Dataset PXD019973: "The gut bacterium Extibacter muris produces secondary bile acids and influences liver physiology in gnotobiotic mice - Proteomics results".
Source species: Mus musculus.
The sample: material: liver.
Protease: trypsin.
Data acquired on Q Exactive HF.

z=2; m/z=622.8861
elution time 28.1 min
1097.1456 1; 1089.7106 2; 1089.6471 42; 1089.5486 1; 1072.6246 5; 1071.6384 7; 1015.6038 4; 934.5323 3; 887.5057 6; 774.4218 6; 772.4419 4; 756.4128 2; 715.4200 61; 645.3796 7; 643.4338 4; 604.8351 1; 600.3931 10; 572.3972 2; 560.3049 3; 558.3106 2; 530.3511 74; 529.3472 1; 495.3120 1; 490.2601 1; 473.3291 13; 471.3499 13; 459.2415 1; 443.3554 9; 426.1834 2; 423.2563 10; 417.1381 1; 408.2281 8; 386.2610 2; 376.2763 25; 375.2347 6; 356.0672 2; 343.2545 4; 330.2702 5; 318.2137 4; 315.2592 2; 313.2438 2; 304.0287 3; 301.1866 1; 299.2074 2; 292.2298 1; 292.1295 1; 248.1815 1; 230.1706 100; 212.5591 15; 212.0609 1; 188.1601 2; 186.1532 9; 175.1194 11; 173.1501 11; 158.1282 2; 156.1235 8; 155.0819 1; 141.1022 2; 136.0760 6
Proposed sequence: K[TMT6plex]LEDGPK[TMT6plex] [very likely, 90%]
Modifications: a TMT 6/10/11-plex tag on K1 and a TMT 6/10/11-plex tag on K7 | Chemical formula: C50[13C]8H99N11[15N]2O16 | Calculated monoisotopic mass: 1243.7542 Da | Precursor mass error: +2.8 ppm | Explained intensity: 63% | Cleavages seen: 6 of 6 | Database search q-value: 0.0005 | Protein's organism: Mus musculus | Order not shown by the fragments: none
Annotation:
int. GP	155.0819
tag ion	230.1706
a1	330.2702
y1	376.2763
a2	443.3554
b2	471.3499
y2	473.3291
y3	530.3511
a3	572.3972
b3	600.3931
y4	645.3796
b4	715.4200
y5-H2O	756.4128
b5	772.4419
y5	774.4218
y6	887.5057